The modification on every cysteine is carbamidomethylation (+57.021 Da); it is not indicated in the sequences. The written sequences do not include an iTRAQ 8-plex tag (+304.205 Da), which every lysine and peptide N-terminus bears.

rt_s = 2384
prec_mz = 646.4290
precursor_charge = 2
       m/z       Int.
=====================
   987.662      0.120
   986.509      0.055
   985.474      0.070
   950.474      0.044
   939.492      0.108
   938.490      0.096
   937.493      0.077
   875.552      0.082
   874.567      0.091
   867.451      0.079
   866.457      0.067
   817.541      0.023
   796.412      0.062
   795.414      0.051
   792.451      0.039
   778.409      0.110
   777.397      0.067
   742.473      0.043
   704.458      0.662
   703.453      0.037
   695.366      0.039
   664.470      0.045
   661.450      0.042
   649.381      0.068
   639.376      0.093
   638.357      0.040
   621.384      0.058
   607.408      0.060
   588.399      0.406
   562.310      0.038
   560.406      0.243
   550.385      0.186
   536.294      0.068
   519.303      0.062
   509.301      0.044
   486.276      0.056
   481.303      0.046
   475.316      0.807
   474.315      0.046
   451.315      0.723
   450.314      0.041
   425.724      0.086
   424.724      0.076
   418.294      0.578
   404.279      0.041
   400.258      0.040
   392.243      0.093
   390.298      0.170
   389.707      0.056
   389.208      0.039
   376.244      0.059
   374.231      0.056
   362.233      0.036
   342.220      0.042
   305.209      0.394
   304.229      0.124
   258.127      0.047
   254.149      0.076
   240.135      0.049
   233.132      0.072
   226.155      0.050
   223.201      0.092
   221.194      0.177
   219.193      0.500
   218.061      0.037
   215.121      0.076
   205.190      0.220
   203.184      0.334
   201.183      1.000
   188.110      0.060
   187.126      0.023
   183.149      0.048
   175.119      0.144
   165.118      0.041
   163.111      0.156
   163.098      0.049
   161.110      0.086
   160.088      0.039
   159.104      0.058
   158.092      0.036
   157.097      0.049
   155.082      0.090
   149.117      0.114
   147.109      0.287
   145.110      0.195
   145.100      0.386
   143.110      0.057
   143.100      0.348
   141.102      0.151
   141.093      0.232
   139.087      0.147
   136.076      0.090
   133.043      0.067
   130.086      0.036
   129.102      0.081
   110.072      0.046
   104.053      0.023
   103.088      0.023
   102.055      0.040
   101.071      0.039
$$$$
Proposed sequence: IGIPGVK (prob. 99%)
Chemical formula: C46[13C]14H106N14[15N]2O14; Explained intensity: 34%; Cleavages seen: 6 of 6; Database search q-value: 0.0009; Protein: Neuroblast differentiation-associated protein AHNAK (AHNAK, Q09666); Position in protein: 5241-5247; Stretches of unproven order: none
Peaks accounted for: [(254.15, "int. PGV"), (305.21, "intact tag"), (390.30, "a1"), (418.29, "b1"), (451.32, "y1"), (475.32, "b2"), (550.39, "y2"), (560.41, "a3"), (588.40, "b3"), (607.41, "y3"), (704.46, "y4"), (742.47, "b5"), (817.54, "y5"), (874.57, "y6")]

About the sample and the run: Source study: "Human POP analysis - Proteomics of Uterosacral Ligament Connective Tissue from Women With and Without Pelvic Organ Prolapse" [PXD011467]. Source organism: Homo sapiens. Cleaved with trypsin. Acquired on Q Exactive.